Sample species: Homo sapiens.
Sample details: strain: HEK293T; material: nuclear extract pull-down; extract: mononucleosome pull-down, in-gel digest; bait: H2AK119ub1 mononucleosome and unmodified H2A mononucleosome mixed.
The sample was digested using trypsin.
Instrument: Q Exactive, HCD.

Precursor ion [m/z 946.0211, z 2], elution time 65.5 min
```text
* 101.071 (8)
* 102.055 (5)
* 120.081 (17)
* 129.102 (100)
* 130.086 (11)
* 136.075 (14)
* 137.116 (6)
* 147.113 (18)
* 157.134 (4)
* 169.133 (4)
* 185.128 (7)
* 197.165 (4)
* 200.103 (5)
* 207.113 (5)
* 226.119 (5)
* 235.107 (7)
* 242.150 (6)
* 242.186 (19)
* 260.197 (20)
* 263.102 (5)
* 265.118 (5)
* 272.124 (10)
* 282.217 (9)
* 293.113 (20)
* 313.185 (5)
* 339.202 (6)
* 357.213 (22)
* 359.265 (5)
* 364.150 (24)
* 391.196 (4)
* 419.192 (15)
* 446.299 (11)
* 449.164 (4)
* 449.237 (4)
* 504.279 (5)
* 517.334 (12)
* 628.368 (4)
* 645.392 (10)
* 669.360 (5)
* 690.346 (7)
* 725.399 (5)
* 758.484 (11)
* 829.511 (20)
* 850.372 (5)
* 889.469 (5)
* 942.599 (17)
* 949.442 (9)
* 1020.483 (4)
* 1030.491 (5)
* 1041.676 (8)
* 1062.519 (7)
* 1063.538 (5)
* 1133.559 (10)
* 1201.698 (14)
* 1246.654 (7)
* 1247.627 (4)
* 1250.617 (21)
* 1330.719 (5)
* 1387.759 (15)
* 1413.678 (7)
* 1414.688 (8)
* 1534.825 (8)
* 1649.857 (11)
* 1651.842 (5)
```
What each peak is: 147.113 y1 +K, 260.197 y2 +I, 359.265 y3 +V, 446.299 y4 +S, 517.334 y5 +A, 645.392 y6 +Q, 758.484 y7 +L, 829.511 y8 +A, 942.599 y9 +I, 1041.676 y10 +V, 1201.698 y11 +C[Carbamidomethyl], 1330.719 y12 +E, 1387.759 y13 +G, 1534.825 y14 +F, 1649.857 y15 +D, 889.469 y16²⁺ +K, 242.186 b2 +LK, 357.213 b3 +D, 504.279 b4 +F, 690.346 b6 +GE, 850.372 b7 +C[Carbamidomethyl], 949.442 b8 +V, 1062.519 b9 +I, 1133.559 b10 +A, 1246.654 b11 +L, 129.102 y1-H2O, 130.086 y1-NH3, 628.368 y6-NH3, 339.202 b3-H2O, 157.134 internal IA-CO, 185.128 internal IA, 200.103 internal QA, 235.107 internal DF-CO, 242.150 internal LQ, 263.102 internal DF, 313.185 internal ALQ, 391.196 internal KDF, 449.164 internal DFGE, 101.071 imm(Q), 102.055 imm(E), 120.081 imm(F)
Peptide matches:
* LKDFGEC[Carbamidomethyl]VIALQASVIK | firm, 99%
Mods: carbamidomethylation on C7; Error: -0.4 ppm; Matched intensity: 71%; Source protein: Tyrosine-protein kinase BAZ1B (BAZ1B, Q9UIG0); Protein positions: 1090-1106; Taxon: Homo sapiens; Observed mass: 1890.028 Da